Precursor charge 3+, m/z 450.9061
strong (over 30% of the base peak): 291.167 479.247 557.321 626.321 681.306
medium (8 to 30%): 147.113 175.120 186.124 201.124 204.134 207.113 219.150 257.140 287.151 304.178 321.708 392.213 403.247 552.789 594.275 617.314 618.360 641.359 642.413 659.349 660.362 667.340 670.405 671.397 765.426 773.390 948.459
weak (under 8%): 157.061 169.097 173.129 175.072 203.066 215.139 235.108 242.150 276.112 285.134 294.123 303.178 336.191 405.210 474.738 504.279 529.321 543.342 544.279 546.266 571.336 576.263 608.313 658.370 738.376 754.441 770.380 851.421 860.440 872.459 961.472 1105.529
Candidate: VFRPGLSDSTSGK - 0.99
Calculated mass: 1349.6939 Da | Intensity explained: 60% | Bond coverage: 11 of 12 | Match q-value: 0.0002 | Measured neutral mass: 1349.696 Da
Peak identities:
y1: 147.113
int. LS-CO: 173.129
int. SD-CO: 175.072
y2-H2O: 186.124
int. LS: 201.124
int. SD: 203.066
y2: 204.134
a2: 219.150
y3: 291.167
int. FR: 304.178
y4: 392.213
b3: 403.247
y10 2+: 474.738
y5: 479.247
y11-NH3 2+: 544.279
y11 2+: 552.789
b5: 557.321
y6-H2O: 576.263
y6: 594.275
y12-H2O 2+: 617.314
y12 2+: 626.321
a6: 642.413
b6: 670.405
y7: 681.306
b8: 872.459
y10: 948.459

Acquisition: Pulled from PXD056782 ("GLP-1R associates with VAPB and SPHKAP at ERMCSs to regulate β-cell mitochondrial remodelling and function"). The sample was taken from Rattus norvegicus. The proteins had been digested by trypsin. Mass spectrometer Q Exactive, fragmentation HCD.